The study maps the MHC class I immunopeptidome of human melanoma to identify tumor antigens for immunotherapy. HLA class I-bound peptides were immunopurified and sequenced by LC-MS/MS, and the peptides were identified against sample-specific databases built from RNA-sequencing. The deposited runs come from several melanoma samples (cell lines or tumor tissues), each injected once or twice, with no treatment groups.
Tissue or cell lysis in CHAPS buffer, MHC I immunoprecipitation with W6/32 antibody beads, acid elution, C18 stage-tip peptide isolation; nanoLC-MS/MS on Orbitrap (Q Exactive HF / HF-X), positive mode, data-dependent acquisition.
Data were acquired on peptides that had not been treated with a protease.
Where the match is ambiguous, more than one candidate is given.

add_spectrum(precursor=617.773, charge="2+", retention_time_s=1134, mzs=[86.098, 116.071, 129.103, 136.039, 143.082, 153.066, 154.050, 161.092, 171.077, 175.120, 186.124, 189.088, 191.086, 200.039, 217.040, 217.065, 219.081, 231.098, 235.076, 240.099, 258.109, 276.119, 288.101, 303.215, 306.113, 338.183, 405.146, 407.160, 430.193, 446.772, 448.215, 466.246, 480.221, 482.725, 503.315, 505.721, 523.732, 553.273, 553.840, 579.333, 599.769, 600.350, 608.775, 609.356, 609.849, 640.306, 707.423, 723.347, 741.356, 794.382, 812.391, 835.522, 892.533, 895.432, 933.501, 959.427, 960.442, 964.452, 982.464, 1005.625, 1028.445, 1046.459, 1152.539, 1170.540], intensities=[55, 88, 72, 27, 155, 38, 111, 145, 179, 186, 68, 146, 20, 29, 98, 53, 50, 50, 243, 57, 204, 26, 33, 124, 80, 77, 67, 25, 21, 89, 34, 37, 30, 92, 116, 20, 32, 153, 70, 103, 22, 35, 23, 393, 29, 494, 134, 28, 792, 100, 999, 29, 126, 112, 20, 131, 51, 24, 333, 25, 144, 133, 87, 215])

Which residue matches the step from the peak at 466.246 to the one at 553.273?
Gap: 87.027 | Match: serine (S) | Residue mass: 87.032

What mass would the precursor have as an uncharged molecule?
First m/z − 1.00728, then × 2: 1233.531 Da.

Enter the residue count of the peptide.
Its length is 11 residues.

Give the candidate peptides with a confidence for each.
STSM(ox)ATSSQYR
Assignment confidence: 99%
Alternative assignments: none

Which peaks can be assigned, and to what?
m/z 161.092: a2
m/z 171.077: b2-H2O
m/z 175.120: y1
m/z 189.088: b2
m/z 191.086: internal M(ox)A-CO
m/z 217.065: internal SM(ox)-H2O
m/z 219.081: internal M(ox)A
m/z 235.076: internal SM(ox)
m/z 258.109: b3-H2O
m/z 276.119: b3
m/z 288.101: internal SM(ox)A-H2O
m/z 306.113: internal SM(ox)A
m/z 338.183: y2
m/z 405.146: b4-H2O
m/z 407.160: internal TSM(ox)A
m/z 430.193: b5-CH4SO
m/z 448.215: y8-CH4SO 2+
m/z 466.246: y3
m/z 480.221: y8 2+
m/z 523.732: y9 2+
m/z 553.273: y4
m/z 640.306: y5
m/z 723.347: y6-H2O
m/z 741.356: y6
m/z 794.382: y7-H2O
m/z 812.391: y7
m/z 895.432: y8-CH4SO
m/z 959.427: y8
m/z 982.464: y9-CH4SO
m/z 1028.445: y9-H2O
m/z 1046.459: y9
Probable second peptide in the scan: ETIGKKFEKR, charge 2, m/z 618.36; its peaks: b2 231.098, y2 303.215, y5 707.423, y6 835.522, y7 892.533, b8 933.501, y8 1005.625